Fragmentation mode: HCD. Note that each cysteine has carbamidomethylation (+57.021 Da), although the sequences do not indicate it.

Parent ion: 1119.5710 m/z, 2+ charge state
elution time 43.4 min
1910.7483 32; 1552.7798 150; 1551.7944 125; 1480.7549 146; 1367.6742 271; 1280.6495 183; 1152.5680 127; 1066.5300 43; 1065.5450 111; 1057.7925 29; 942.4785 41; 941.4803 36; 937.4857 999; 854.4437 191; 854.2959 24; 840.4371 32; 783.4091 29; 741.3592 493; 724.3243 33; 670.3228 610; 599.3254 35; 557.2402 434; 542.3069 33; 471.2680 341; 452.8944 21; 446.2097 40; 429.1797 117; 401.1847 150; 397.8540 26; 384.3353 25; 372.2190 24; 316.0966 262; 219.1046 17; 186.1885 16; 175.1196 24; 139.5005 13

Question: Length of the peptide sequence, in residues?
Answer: Residue count: 23.

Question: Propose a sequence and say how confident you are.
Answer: QGM(+15.99)IQLALSGASQPGPSGAPAQR, probability 0.99

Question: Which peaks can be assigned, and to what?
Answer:
175.1196 → y(1)+
316.0966 → b(3)-NH3+
429.1797 → b(4)-NH3+
446.2097 → b(4)+
471.2680 → y(4)+
542.3069 → y(5)+
557.2402 → b(5)-NH3+
599.3254 → y(6)+
670.3228 → b(6)-NH3+
741.3592 → b(7)-NH3+
783.4091 → y(8)+
840.4371 → y(9)+
854.4437 → b(8)-NH3+
937.4857 → y(10)+
941.4803 → b(9)-NH3+
942.4785 → b(9)-NH3+ isotope
1065.5450 → y(11)+
1152.5680 → y(12)+
1280.6495 → y(14)+
1367.6742 → y(15)+
1480.7549 → y(16)+
1551.7944 → y(17)+
1552.7798 → b(16)+